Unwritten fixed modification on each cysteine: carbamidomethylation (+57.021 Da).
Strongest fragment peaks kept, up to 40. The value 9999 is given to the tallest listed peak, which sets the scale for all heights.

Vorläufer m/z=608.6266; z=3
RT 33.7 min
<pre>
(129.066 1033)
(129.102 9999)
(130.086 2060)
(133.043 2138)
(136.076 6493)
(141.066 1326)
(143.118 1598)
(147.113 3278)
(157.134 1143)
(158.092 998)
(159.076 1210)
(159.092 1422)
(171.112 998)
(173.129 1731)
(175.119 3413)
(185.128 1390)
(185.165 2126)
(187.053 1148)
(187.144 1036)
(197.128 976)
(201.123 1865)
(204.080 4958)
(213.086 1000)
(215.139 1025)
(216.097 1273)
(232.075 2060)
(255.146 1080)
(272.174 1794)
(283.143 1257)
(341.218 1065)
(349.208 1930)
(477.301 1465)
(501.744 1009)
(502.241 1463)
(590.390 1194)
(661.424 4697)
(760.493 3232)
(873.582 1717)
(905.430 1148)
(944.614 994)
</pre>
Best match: CASSDDDEALVALKTTK (almost certain, 99%)
Precursor mass error: -2.1 ppm; Bond coverage: 9 of 16; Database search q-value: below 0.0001; From protein: Uncharacterized protein (PTTT1_LOCUS14250, A0A8J9S3Q2); Residues: 43-59; Neutral mass: 1822.858 Da; Order not shown by the fragments: C1-A2, S3-E8
Peak labels:
m/z 129.102: y1-H2O+
m/z 130.086: y1-NH3+
m/z 133.043: a1+
m/z 147.113: y1+
m/z 204.080: a2+
m/z 232.075: b2+
m/z 349.208: y3+
m/z 477.301: y4+
m/z 590.390: y5+
m/z 661.424: y6+
m/z 760.493: y7+
m/z 873.582: y8+
m/z 944.614: y9+

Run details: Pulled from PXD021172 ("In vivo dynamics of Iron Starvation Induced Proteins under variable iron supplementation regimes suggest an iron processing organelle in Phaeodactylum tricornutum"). Species of origin: Phaeodactylum tricornutum. Sample details: material: cells. Protease: trypsin. Tandem mass spectra were obtained on Q Exactive Plus.